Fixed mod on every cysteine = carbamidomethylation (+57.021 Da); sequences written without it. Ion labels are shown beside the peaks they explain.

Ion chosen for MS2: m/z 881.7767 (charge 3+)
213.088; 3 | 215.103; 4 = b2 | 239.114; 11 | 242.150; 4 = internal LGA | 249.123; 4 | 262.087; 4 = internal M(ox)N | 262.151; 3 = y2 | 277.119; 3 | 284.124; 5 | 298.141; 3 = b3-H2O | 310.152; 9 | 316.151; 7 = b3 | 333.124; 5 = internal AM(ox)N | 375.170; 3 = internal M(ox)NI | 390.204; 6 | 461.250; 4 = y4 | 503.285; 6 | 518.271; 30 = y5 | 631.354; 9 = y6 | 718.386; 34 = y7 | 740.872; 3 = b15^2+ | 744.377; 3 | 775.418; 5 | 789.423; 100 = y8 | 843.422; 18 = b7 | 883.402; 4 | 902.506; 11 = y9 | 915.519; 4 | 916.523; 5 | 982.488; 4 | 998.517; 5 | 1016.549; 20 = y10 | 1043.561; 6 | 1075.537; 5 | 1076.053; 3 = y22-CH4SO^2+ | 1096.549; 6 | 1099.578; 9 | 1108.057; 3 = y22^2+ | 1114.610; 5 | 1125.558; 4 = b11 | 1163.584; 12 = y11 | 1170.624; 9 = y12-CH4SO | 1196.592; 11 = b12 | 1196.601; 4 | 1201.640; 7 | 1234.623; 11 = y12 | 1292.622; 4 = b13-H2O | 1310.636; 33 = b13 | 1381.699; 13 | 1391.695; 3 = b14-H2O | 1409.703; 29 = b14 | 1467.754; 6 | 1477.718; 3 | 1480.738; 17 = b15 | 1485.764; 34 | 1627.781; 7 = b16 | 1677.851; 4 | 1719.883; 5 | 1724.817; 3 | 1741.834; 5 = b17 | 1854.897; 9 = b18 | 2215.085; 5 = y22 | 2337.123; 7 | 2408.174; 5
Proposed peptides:
#1 VDTIEERPGGAANVAM(ox)NIASLGAQSR [99%]
Modifications: oxidation on M16; Calculated mass: 2642.3082 Da; Precursor mass error: +0.0 ppm; Share of listed intensity explained: 68%; Backbone bonds with an ion: 17 of 25; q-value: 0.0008; Protein: Bifunctional protein HldE (hldE, A0A7H8UCX4); Location: 43-68; Residues the ladder does not order: V1-D2, E5-R7, P8-A11, A23-Q24, S25-R26

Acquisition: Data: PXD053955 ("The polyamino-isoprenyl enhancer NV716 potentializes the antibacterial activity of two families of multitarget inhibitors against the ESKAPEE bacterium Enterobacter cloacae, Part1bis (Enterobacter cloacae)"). Sample species: Enterobacter cloacae. The sample: strain: ATCC 23355; material: cell lysate; extract: streptavidin enrichment of click-labelled proteins. The peptides result from digestion with trypsin. Mass spectrometer used: Q Exactive Plus. Peaks come from MaxQuant's processed lists, in which most multiply charged fragments are given as 1+.